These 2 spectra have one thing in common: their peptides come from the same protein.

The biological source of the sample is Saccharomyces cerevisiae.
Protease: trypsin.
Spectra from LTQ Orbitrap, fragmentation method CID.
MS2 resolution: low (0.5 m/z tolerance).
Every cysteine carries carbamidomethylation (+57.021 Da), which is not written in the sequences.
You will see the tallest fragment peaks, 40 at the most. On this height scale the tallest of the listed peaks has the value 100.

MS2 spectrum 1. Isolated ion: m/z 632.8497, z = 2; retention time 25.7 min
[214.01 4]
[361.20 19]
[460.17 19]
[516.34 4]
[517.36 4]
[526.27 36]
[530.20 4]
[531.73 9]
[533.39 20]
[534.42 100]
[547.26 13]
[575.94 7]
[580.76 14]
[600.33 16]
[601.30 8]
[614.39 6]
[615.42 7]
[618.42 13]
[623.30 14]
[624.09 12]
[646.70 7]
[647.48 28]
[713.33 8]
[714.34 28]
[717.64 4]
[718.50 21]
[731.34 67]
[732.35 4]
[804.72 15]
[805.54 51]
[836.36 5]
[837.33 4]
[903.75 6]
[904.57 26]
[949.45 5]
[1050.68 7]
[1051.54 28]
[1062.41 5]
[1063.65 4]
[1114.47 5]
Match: NVM[Oxidation]VSALPTNAK[Label:2H(4)]
ID confidence: high
Lower-ranked matches: none in contention
Identified fragments:
534.42  y5
731.34  b7
805.54  y8
526.27  y10++
647.48  y6
714.34  b7-NH3
1051.54  y10
904.57  y9
718.50  y7
361.20  b3
460.17  b4
600.33  b6-H2O
618.42  b6
547.26  b5
713.33  b7-H2O
575.94  y11++
1114.47  b11
530.20  b5-NH3
516.34  y5-H2O
732.35  b7 M+1

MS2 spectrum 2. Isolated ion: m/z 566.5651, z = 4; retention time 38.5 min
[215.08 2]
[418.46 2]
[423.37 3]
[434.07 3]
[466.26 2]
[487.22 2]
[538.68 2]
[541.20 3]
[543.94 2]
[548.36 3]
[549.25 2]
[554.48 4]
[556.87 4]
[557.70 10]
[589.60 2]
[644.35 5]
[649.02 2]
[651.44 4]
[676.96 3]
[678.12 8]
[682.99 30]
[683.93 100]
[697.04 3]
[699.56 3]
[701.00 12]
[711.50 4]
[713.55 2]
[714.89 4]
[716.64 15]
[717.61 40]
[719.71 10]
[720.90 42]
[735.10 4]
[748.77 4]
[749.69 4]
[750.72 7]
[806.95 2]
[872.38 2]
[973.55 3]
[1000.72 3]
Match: LTGNQHLVISNITDEHVAGIK[Label:2H(4)]
ID confidence: high
Lower-ranked matches: none in contention
Identified fragments:
683.93  y19+++
717.61  y20+++
701.00  y13++
644.35  y12++
651.44  b6
1000.72  b19++
973.55  y9
215.08  b2
806.95  y15++
543.94  y10++
487.22  y9++
872.38  y8

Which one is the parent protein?
Sulfite reductase [NADPH] subunit beta (MET5, P47169).

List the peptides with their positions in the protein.
NVMVSALPTNAK (985-996), LTGNQHLVISNITDEHVAGIK (1257-1277).

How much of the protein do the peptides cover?
Covered: 33 of 1442 residues = 2%.